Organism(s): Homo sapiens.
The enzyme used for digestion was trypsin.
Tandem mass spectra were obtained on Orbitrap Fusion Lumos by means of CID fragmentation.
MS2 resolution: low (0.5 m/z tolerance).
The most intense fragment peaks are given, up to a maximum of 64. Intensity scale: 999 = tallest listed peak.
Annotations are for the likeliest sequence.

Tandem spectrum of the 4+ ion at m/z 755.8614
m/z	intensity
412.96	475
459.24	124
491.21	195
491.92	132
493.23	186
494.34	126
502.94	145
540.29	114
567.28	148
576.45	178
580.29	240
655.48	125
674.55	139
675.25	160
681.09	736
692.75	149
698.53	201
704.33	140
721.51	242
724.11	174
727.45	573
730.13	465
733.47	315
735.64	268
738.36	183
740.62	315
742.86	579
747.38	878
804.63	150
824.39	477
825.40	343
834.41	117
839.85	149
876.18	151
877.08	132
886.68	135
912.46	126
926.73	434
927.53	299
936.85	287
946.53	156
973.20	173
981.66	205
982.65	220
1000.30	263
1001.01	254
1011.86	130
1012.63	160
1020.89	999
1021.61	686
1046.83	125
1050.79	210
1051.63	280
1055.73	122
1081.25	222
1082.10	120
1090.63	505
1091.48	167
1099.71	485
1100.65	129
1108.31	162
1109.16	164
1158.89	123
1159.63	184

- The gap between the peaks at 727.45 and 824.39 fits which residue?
  Observed 96.94, residue mass 97.05, matched to proline (P).

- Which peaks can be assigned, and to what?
  493.23 y5; 580.29 y6; 727.45 y7; 824.39 y8; 412.96 y8++; 876.18 y16++; 926.73 y17++; 1000.30 y18++; 1050.79 y19++; 1108.31 y20++; 1158.89 y21++; 1055.73 b16++; 540.29 b3-H2O; 459.24 a2

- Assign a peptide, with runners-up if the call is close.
  EK(+229.16)AM(+15.99)TDTFTLQAHDQFSPFSSSSGR
Estimated probability: 99%

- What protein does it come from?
  Methylcrotonoyl-CoA carboxylase subunit alpha, mitochondrial (MCCC1, Q96RQ3), residues 519 to 543.